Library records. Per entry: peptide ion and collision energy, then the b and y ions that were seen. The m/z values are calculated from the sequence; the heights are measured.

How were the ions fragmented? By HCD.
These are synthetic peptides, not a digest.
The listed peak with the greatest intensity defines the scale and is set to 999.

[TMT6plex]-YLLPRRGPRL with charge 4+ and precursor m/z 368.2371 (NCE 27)
mz 284.516 | abundance 32 | assignment y7^3+ / mz 288.203 | abundance 95 | assignment y2 / mz 322.210 | abundance 16 | assignment y8^3+ / mz 343.557 | abundance 111 | assignment b6^3+ / mz 359.905 | abundance 32 | assignment y9^3+ / mz 362.564 | abundance 16 | assignment b7^3+ /
mz 385.256 | abundance 32 | assignment y3 / mz 393.234 | abundance 412 | assignment b1 / mz 426.270 | abundance 95 | assignment y7^2+ / mz 442.277 | abundance 48 | assignment y4 / mz 446.949 | abundance 16 | assignment b9^3+ / mz 482.812 | abundance 32 | assignment y8^2+ /
mz 506.318 | abundance 999 | assignment b2 / mz 539.354 | abundance 32 | assignment y9^2+ / mz 619.402 | abundance 32 | assignment b3

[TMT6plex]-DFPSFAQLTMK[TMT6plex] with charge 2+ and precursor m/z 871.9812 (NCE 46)
mz 345.197 | abundance 999 | assignment b1 / mz 376.276 | abundance 320 | assignment y1 / mz 492.266 | abundance 260 | assignment b2 / mz 507.316 | abundance 110 | assignment y2 / mz 534.310 | abundance 40 | assignment y7^2+ / mz 589.318 | abundance 60 | assignment b3 /
mz 608.364 | abundance 100 | assignment y3 / mz 676.350 | abundance 140 | assignment b4 / mz 721.448 | abundance 50 | assignment y4 / mz 823.419 | abundance 100 | assignment b5 / mz 849.507 | abundance 10 | assignment y5 / mz 894.456 | abundance 70 | assignment b6 /
mz 920.544 | abundance 10 | assignment y6 / mz 1022.514 | abundance 50 | assignment b7

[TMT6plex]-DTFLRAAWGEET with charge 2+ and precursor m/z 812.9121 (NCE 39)
mz 120.066 | abundance 230 | assignment y1 / mz 345.197 | abundance 999 | assignment b1 / mz 378.151 | abundance 20 | assignment y3 / mz 446.245 | abundance 450 | assignment b2 / mz 467.271 | abundance 110 | assignment b6^2+ / mz 502.790 | abundance 200 | assignment b7^2+ /
mz 593.313 | abundance 829 | assignment b3 / mz 595.830 | abundance 130 | assignment b8^2+ / mz 621.251 | abundance 40 | assignment y5 / mz 624.340 | abundance 220 | assignment b9^2+ / mz 688.862 | abundance 639 | assignment b10^2+ / mz 706.397 | abundance 420 | assignment b4 /
mz 753.383 | abundance 350 | assignment b11^2+ / mz 862.498 | abundance 40 | assignment b5 / mz 919.427 | abundance 80 | assignment y8 / mz 933.536 | abundance 40 | assignment b6 / mz 1004.573 | abundance 150 | assignment b7 / mz 1032.511 | abundance 170 | assignment y9 /
mz 1179.579 | abundance 230 | assignment y10 / mz 1247.673 | abundance 30 | assignment b9 / mz 1280.627 | abundance 490 | assignment y11 / mz 1376.716 | abundance 50 | assignment b10

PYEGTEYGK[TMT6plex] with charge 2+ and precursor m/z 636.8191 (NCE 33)
mz 261.123 | abundance 749 | assignment b2 / mz 376.276 | abundance 180 | assignment y1 / mz 390.166 | abundance 430 | assignment b3 / mz 433.297 | abundance 919 | assignment y2 / mz 447.187 | abundance 140 | assignment b4 / mz 506.761 | abundance 20 | assignment y7^2+ /
mz 548.235 | abundance 80 | assignment b5 / mz 588.293 | abundance 50 | assignment y8^2+ / mz 596.361 | abundance 999 | assignment y3 / mz 677.278 | abundance 110 | assignment b6 / mz 725.403 | abundance 500 | assignment y4 / mz 826.451 | abundance 250 | assignment y5 /
mz 840.341 | abundance 30 | assignment b7 / mz 883.472 | abundance 749 | assignment y6 / mz 1012.515 | abundance 629 | assignment y7 / mz 1175.578 | abundance 120 | assignment y8

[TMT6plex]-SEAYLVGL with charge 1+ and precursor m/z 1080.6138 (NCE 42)
mz 189.123 | abundance 10 | assignment y2 / mz 317.202 | abundance 260 | assignment b1 / mz 446.245 | abundance 999 | assignment b2 / mz 517.282 | abundance 959 | assignment b3 / mz 680.345 | abundance 440 | assignment b4 / mz 793.429 | abundance 70 | assignment b5

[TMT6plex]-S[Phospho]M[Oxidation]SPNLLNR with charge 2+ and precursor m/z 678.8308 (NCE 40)
mz 175.119 | abundance 999 | assignment y1 / mz 289.162 | abundance 240 | assignment y2 / mz 363.716 | abundance 60 | assignment y6^2+ / mz 397.169 | abundance 330 | assignment b1 / mz 402.246 | abundance 190 | assignment y3 / mz 515.330 | abundance 130 | assignment y4 /
mz 629.373 | abundance 110 | assignment y5 / mz 631.236 | abundance 60 | assignment b3 / mz 726.426 | abundance 979 | assignment y6 / mz 813.458 | abundance 410 | assignment y7 / mz 842.332 | abundance 120 | assignment b5 / mz 955.416 | abundance 20 | assignment b6

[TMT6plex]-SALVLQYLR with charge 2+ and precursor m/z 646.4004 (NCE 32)
mz 175.119 | abundance 999 | assignment y1 / mz 288.203 | abundance 59 | assignment y2 / mz 317.202 | abundance 294 | assignment b1 / mz 388.239 | abundance 294 | assignment b2 / mz 451.266 | abundance 59 | assignment y3 / mz 501.323 | abundance 411 | assignment b3 /
mz 579.325 | abundance 59 | assignment y4 / mz 600.392 | abundance 823 | assignment b4 / mz 692.409 | abundance 176 | assignment y5 / mz 713.476 | abundance 411 | assignment b5 / mz 791.477 | abundance 176 | assignment y6 / mz 841.534 | abundance 529 | assignment b6 /
mz 904.561 | abundance 176 | assignment y7 / mz 975.599 | abundance 176 | assignment y8 / mz 1004.598 | abundance 235 | assignment b7 / mz 1117.682 | abundance 176 | assignment b8

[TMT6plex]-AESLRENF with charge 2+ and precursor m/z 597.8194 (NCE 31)
mz 166.086 | abundance 579 | assignment y1 / mz 280.129 | abundance 310 | assignment y2 / mz 301.207 | abundance 270 | assignment b1 / mz 393.737 | abundance 519 | assignment b5^2+ / mz 430.250 | abundance 849 | assignment b2 / mz 458.258 | abundance 430 | assignment b6^2+ /
mz 515.280 | abundance 769 | assignment b7^2+ / mz 517.282 | abundance 929 | assignment b3 / mz 630.366 | abundance 999 | assignment b4 / mz 765.389 | abundance 829 | assignment y6 / mz 894.432 | abundance 440 | assignment y7

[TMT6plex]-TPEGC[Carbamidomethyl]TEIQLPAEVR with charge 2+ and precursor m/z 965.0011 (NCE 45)
mz 175.119 | abundance 999 | assignment y1 / mz 274.187 | abundance 879 | assignment y2 / mz 331.218 | abundance 769 | assignment b1 / mz 403.230 | abundance 60 | assignment y3 / mz 474.267 | abundance 50 | assignment y4 / mz 557.313 | abundance 210 | assignment b3 /
mz 571.320 | abundance 460 | assignment y5 / mz 614.335 | abundance 160 | assignment b4 / mz 684.404 | abundance 130 | assignment y6 / mz 774.365 | abundance 140 | assignment b5 / mz 812.462 | abundance 80 | assignment y7 / mz 875.413 | abundance 100 | assignment b6 /
mz 925.547 | abundance 140 | assignment y8 / mz 1004.456 | abundance 290 | assignment b7 / mz 1054.589 | abundance 50 | assignment y9 / mz 1117.540 | abundance 60 | assignment b8 / mz 1155.637 | abundance 30 | assignment y10 / mz 1245.598 | abundance 20 | assignment b9 /
mz 1315.667 | abundance 10 | assignment y11 / mz 1372.689 | abundance 50 | assignment y12 / mz 1598.784 | abundance 30 | assignment y14

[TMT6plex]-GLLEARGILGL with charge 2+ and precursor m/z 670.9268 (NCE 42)
mz 132.102 | abundance 145 | assignment y1 / mz 189.123 | abundance 309 | assignment y2 / mz 287.192 | abundance 454 | assignment b1 / mz 302.207 | abundance 91 | assignment y3 / mz 400.276 | abundance 636 | assignment b2 / mz 435.274 | abundance 363 | assignment b6^2+ /
mz 463.785 | abundance 218 | assignment b7^2+ / mz 513.360 | abundance 509 | assignment b3 / mz 520.327 | abundance 182 | assignment b8^2+ / mz 576.869 | abundance 145 | assignment b9^2+ / mz 605.379 | abundance 91 | assignment b10^2+ / mz 628.414 | abundance 73 | assignment y6 /
mz 642.402 | abundance 999 | assignment b4 / mz 699.451 | abundance 726 | assignment y7 / mz 713.440 | abundance 363 | assignment b5 / mz 828.494 | abundance 218 | assignment y8 / mz 926.562 | abundance 18 | assignment b7 / mz 941.578 | abundance 218 | assignment y9 /
mz 1054.662 | abundance 109 | assignment y10